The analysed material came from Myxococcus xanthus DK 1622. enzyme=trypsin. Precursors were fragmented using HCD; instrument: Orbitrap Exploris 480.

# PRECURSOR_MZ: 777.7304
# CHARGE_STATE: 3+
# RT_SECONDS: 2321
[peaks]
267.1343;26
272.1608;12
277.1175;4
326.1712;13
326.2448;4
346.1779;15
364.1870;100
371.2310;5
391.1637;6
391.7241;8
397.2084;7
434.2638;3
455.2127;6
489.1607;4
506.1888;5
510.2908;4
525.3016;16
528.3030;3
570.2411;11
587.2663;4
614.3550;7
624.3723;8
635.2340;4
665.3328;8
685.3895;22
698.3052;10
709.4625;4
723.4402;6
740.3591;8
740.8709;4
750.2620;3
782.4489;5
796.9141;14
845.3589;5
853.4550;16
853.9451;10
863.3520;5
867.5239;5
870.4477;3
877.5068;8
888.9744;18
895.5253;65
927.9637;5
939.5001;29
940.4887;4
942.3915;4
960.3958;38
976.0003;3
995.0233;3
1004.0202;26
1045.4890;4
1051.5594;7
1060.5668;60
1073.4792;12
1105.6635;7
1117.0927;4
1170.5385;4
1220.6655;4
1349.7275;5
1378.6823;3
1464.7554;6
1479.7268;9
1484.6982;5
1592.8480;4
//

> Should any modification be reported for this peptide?
No.

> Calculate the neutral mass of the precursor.
Computed: 2330.169 Da. Method: (m/z − 1.00728) × 3.

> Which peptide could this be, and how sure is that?
TAVVKDAPLPLDEDQFDIPTF
Certainty: secure

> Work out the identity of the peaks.
y2: 267.13
y3: 364.19
b3: 272.16
b4: 371.23
b6: 614.36
b7: 685.39
b8: 782.45
b8 2+: 391.72
b9: 895.53
b11: 1105.66
b13: 1349.73
b14: 1464.76
b15 2+: 796.91
b16 2+: 870.45
b17 2+: 927.96
y3-H2O: 346.18
b9-H2O: 877.51
int(PLD): 326.17
int(DQF): 391.16
int(DAPL): 397.21
int(PLDE): 455.21
int(DQFD): 506.19
int(PLDED): 570.24
int(PLDEDQ): 698.31

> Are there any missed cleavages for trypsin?
1 in total, after K5.